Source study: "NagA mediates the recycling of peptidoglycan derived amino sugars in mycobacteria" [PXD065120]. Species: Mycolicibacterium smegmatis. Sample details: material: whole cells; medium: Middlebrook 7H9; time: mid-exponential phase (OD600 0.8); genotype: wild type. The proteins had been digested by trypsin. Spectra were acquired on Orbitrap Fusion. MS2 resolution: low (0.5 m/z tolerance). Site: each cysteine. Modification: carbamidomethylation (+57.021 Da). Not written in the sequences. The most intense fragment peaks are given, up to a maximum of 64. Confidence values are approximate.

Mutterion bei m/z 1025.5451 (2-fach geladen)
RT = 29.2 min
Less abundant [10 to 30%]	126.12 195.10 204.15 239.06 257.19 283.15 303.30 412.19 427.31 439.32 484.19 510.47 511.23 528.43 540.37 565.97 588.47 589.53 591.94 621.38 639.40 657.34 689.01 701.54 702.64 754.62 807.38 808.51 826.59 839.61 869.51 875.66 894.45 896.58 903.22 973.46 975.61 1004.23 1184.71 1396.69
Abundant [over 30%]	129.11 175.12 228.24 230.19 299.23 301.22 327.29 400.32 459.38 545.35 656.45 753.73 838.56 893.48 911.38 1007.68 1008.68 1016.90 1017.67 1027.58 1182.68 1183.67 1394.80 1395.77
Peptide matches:
* TKAVQQPDGTWHIEGVKR (99%)
Molecular formula: C90H144N28O27
Calculated mass: 2049.0756 Da
Error: +0.0 ppm
Bonds covered: 12 of 17
Protein: Broad-specificity linear acyl-CoA dehydrogenase FadE5 (fadE5, Q3L887)
Peak annotations: 175.12 (y1) | 230.19 (b2) | 283.15 (b3-18) | 301.22 (b3) | 303.30 (y2) | 400.32 (b4) | 459.38 (y4) | 510.47 (b5-18) | 511.23 (b5-17) | 528.43 (b5) | 588.47 (y5) | 591.94 (y10^2) | 639.40 (b6-17) | 656.45 (b6) | 657.34 (b6 13C) | 689.01 (y12-18^2) | 701.54 (y6) | 702.64 (y6 13C) | 838.56 (y7) | 839.61 (y7 13C) | 875.66 (y15^2) | 911.38 (y16^2) | 1016.90 (parent-18^2) | 1182.68 (y10) | 1183.67 (y10 13C) | 1394.80 (y12) | 1395.77 (y12 13C)